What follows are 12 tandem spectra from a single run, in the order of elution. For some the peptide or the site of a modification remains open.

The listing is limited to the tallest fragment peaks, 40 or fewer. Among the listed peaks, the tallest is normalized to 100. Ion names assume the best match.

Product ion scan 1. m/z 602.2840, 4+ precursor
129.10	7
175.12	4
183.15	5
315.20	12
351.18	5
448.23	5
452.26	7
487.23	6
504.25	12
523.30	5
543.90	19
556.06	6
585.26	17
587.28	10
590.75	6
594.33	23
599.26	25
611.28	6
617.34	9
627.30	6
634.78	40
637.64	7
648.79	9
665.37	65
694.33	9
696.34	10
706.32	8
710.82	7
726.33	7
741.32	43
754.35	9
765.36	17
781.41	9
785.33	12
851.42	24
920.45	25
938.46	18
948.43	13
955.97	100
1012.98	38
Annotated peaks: 665.37 = y7 | 634.78 = b14++ | 599.26 = b13++ | 594.33 = y6 | 315.20 = y3 | 129.10 = y1-H2O | 452.26 = y4 | 590.75 = b13-NH3++ | 351.18 = int. AAAH | 523.30 = y5
Suggested sequence: APSASEASSGHSQAVDC[+57.0215]VAAAHPAK (confidence 90%)
Explained intensity: 29%
Observed mass: 2405.107 Da

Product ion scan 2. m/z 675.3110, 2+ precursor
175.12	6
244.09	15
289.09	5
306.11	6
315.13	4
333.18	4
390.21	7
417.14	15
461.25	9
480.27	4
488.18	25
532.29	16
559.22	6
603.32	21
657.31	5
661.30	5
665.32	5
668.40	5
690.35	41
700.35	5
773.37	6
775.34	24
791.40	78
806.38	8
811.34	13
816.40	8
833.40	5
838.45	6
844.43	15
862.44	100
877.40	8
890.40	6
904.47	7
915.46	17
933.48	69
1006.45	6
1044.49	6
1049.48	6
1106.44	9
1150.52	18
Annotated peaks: 862.44 = y9 | 791.40 = y8 | 933.48 = y10 | 690.35 = y7 | 488.18 = b4 | 603.32 = y6 | 532.29 = y5 | 244.09 = int. DQ | 844.43 = y9-H2O | 417.14 = b3 | 461.25 = y4 | 390.21 = y3 | 559.22 = b5 | 175.12 = y1 | 289.09 = b2 | 315.13 = int. DQA
Suggested sequence: [+42.0106]-MDQAATSAAASQR (confidence 99%)
Explained intensity: 69%
Observed mass: 1348.607 Da

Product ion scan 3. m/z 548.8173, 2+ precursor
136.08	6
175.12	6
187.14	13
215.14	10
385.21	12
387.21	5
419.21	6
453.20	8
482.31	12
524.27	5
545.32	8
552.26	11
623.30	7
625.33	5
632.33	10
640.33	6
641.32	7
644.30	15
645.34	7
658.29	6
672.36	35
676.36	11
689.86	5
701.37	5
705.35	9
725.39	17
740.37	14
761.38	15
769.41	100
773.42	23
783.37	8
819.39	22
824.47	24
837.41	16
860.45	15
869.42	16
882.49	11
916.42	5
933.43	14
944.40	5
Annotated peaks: 769.41 = y7 | 672.36 = y6 | 187.14 = a2 | 385.21 = y7++ | 552.26 = int. PPEEV | 882.49 = y8 | 215.14 = b2 | 453.20 = int. PPEE | 623.30 = int. PPEEVA
Suggested sequence: TLLPPEEVAK (confidence 90%)
Explained intensity: 39%
Observed mass: 1095.620 Da

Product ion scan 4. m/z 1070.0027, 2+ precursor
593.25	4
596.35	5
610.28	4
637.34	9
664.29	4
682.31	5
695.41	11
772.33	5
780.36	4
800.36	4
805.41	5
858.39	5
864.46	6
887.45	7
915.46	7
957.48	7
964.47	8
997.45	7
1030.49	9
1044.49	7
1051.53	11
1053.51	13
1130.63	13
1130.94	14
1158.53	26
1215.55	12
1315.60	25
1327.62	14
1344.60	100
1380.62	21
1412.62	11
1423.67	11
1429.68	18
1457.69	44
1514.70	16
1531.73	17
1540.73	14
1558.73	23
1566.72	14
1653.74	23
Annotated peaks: 1344.60 = b13 | 1457.69 = b14 | 1158.53 = b11 | 1558.73 = b15 | 1653.74 = y16 | 1380.62 = y13 | 1540.73 = b15-H2O | 1566.72 = y15 | 1215.55 = b12 | 915.46 = b9 | 1044.49 = b10 | 682.31 = y7 | 664.29 = y7-H2O
Suggested sequence: VSADLSADRENGELTGGAETF (confidence 99%)
Explained intensity: 53%
Observed mass: 2137.991 Da

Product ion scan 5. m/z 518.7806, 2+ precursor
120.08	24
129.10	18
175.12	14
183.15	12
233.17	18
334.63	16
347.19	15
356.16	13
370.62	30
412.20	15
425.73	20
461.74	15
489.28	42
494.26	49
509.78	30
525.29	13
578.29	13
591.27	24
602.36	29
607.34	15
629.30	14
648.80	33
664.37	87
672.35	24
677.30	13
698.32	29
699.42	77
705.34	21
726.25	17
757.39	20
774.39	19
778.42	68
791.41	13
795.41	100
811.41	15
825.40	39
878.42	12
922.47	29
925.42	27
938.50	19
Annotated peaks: 795.41 = y7 | 664.37 = y6 | 494.26 = y4 | 509.78 = p-H2O++ | 120.08 = imm. F | 672.35 = b6-H2O | 129.10 = y1-H2O | 347.19 = y3 | 412.20 = b4-H2O | 607.34 = y5 | 525.29 = b5-H2O | 356.16 = b3-NH3
Suggested sequence: QLMGIFAEK (confidence 99%)
Explained intensity: 37%
Observed mass: 1035.547 Da

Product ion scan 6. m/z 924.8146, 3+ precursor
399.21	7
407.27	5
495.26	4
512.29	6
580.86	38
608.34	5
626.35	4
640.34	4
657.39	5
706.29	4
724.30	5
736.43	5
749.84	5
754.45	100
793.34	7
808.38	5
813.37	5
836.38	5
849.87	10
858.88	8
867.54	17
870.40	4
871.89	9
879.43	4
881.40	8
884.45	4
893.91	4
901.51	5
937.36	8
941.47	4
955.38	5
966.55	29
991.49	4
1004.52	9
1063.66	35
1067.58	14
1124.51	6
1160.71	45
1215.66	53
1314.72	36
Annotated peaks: 754.45 = y7 | 1160.71 = y11 | 580.86 = y11++ | 1063.66 = y10 | 867.54 = y8 | 399.21 = b4-H2O | 512.29 = b5-H2O | 736.43 = y7-H2O | 407.27 = int. PPVI | 657.39 = y6 | 608.34 = int. PPNSVL | 495.26 = int. PPNSV
Suggested sequence: AMLTIQPDYGYGASGSPPVIPPNSVLK (confidence 60%)
Observed mass: 2771.422 Da

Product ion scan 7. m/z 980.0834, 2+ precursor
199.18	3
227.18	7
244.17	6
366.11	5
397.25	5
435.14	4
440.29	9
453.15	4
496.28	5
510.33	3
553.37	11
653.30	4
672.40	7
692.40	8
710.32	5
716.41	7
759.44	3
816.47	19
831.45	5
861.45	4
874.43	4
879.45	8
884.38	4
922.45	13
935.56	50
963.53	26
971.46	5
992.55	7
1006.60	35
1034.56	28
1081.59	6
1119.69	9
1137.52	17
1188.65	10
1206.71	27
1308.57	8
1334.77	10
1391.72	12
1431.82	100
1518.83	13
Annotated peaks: 1431.82 = y15 | 935.56 = y9 | 1006.60 = y10 | 1206.71 = y12 | 553.37 = y5 | 1334.77 = y14 | 440.29 = y4 | 1119.69 = y11 | 227.18 = b2 | 716.41 = y15++ | 244.17 = y2 | 496.28 = int. PAVDL | 199.18 = a2 | 510.33 = b5-H2O
Suggested sequence: ILLTSPGASIAPAVDLPVPK (confidence 99%)
Explained intensity: 55%
Observed mass: 1958.152 Da

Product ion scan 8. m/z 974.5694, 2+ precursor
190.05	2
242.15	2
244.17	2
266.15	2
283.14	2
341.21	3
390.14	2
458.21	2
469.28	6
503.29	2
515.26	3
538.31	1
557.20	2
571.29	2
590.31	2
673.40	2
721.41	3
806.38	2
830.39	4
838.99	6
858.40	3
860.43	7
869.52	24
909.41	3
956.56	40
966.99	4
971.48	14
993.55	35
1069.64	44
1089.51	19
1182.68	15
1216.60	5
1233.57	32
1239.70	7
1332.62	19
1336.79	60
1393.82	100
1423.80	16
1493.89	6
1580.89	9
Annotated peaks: 1393.82 = y15 | 1336.79 = y14 | 1069.64 = y11 | 956.56 = y10 | 869.52 = y9 | 838.99 = y18++ | 673.40 = y7 | 244.17 = a3 | 242.15 = int. AVA | 503.29 = y5
Suggested sequence: ASLPSVGPGLLSPVAVAAVSR (confidence 90%)
Explained intensity: 55%
Observed mass: 1947.124 Da

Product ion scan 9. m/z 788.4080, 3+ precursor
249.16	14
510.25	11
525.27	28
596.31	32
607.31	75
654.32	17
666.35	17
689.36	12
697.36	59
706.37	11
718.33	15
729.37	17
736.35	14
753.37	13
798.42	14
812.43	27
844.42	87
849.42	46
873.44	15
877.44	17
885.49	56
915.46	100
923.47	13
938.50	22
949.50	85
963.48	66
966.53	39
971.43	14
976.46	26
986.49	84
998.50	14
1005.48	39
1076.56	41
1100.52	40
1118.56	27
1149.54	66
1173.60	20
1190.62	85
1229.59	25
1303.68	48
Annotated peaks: 915.46 = y8 | 844.42 = y7 | 949.50 = b9-NH3 | 986.49 = y9 | 697.36 = y6 | 1100.52 = b21-NH3++ | 966.53 = b9 | 596.31 = y5 | 525.27 = y4 | 1229.59 = y11 | 877.44 = y16++ | 689.36 = b13++ | 706.37 = b7-NH3
Suggested sequence: GPLNEVLKDPAGWAAFTAYNTK (confidence 90%)
Explained intensity: 43%
Observed mass: 2362.202 Da

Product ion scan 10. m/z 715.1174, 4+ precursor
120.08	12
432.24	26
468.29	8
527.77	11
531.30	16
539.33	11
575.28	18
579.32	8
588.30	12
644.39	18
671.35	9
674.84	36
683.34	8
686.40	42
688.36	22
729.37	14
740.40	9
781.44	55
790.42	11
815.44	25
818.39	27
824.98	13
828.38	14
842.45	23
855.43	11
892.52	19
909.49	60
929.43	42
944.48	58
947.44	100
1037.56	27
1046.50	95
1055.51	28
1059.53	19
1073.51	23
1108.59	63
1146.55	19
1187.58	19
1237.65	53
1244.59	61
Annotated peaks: 1244.59 = y11 | 944.48 = y8 | 686.40 = y6 | 1055.51 = y9-H2O | 815.44 = y7 | 1073.51 = y9 | 1187.58 = y10 | 120.08 = imm. F | 539.33 = y5 | 468.29 = y4
Suggested sequence: DAM[+15.9949]QSLLLHTNILFGNEEEFAHLAK (confidence 90%)
Explained intensity: 25%
Observed mass: 2856.440 Da
Probable co-eluting peptide: TKQETETEVVETLQEAQQHLVAWR (4+, m/z 714.12): 432.24 = y3 | 531.30 = y4 | 588.30 = b5 | 644.39 = y5 | 781.44 = y6 | 818.39 = b7 | 1037.56 = y8 | 1046.50 = b9 | 1108.59 = y9 | 1237.65 = y10

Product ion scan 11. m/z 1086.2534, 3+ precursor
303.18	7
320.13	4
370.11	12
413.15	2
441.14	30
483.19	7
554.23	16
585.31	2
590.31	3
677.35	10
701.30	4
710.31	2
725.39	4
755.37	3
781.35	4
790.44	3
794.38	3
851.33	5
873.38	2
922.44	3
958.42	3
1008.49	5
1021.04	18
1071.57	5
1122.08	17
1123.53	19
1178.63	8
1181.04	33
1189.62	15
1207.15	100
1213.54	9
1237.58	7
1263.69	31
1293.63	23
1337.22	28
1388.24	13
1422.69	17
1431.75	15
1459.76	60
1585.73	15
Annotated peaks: 1207.15 = y23++ | 1459.76 = y28++ | 1263.69 = y24++ | 1337.22 = y25++ | 1021.04 = y19++ | 1122.08 = y21++ | 1178.63 = y22++ | 303.18 = y2 | 1071.57 = y20++ | 794.38 = y7 | 922.44 = y8
Suggested sequence: GAPLGSTFIGLTTPRPPLSSLSALQTFGADQR (confidence 90%)
Explained intensity: 49%
Observed mass: 3255.738 Da

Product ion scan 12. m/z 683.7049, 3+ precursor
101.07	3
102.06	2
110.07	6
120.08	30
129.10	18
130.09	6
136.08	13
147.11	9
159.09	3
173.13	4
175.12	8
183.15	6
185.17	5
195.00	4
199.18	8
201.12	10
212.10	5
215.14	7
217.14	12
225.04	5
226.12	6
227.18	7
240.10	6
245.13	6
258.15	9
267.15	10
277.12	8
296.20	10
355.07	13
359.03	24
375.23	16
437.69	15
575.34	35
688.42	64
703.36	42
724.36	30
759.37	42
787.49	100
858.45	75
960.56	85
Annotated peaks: 787.49 = y7 | 858.45 = b8 | 688.42 = y6 | 759.37 = b7 | 575.34 = y5 | 120.08 = imm. F | 129.10 = a2 | 375.23 = y3 | 201.12 = int. LS | 147.11 = y1 | 258.15 = y2-H2O | 130.09 = y1-NH3 | 173.13 = int. LS-CO | 101.07 = imm. Q | 102.06 = imm. E
Suggested sequence: GVMDKVEVFEQVLSLVEK (confidence 90%)
Explained intensity: 55%
Observed mass: 2048.093 Da

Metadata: The study's record names Homo sapiens and Toxoplasma gondii RH. Infected human fibroblasts were lysed in cell lysis buffer. Proteins were stacked on a NuPAGE gel and digested in-gel with trypsin. NanoLC-MS/MS used a 200 cm µPAC column, a 360-min gradient and a Q Exactive HF. The sample: strain: RH AP2XII-1 mAID / AP2XI-2 mAID; material: infected human foreskin fibroblast cells; genotype: AP2XII-1 and AP2XI-2 conditional double knockdown (auxin-inducible degron); treatment: indole-3-acetic acid (AP2 depletion); time: 48 h; medium: DMEM with 10% fetal bovine serum. The proteins underwent trypsin digestion. Data were collected on Q Exactive HF.